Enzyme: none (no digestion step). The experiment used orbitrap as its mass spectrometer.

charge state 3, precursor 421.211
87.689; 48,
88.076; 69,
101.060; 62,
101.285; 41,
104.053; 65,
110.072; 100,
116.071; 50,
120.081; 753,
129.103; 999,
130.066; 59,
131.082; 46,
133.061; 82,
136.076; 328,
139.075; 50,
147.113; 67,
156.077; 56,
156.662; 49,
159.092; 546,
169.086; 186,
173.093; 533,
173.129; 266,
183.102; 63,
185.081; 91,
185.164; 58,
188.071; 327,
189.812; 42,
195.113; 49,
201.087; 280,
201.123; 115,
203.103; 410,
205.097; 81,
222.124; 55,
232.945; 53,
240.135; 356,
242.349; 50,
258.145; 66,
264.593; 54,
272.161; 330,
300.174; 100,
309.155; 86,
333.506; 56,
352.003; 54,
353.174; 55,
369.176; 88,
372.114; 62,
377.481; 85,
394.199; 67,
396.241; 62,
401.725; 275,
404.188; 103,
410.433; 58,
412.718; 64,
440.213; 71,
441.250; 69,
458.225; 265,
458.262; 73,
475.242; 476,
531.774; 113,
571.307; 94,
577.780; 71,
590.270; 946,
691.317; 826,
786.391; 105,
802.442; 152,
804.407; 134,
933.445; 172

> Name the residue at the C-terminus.
Residue: tryptophan (W).

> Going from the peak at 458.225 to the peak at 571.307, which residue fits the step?
The step is 113.082; leucine or isoleucine (L/I) has residue mass 113.084 and matches it.

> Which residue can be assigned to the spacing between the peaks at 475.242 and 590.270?
Observed difference: 115.028. Matching residue: aspartate (D). Residue mass: 115.027.

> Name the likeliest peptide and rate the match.
AEKELTDRNW (prob. 99%)

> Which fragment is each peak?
{"159.092": "immonium W", "173.093": "a2", "201.087": "b2", "205.097": "y1", "394.199": "b7++", "440.213": "b4-H2O", "458.225": "b4", "475.242": "y3", "571.307": "b5", "590.270": "y4", "691.317": "y5", "786.391": "y6-H2O", "804.407": "y6", "933.445": "y7"}

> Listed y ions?
y1, y3, y4, y5, y6 and y7.

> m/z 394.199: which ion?
m/z 394.199 corresponds to b7++, i.e. the first 7 residues (AEKELTD), charge 2+.

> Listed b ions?
b2, b4, b5 and b7.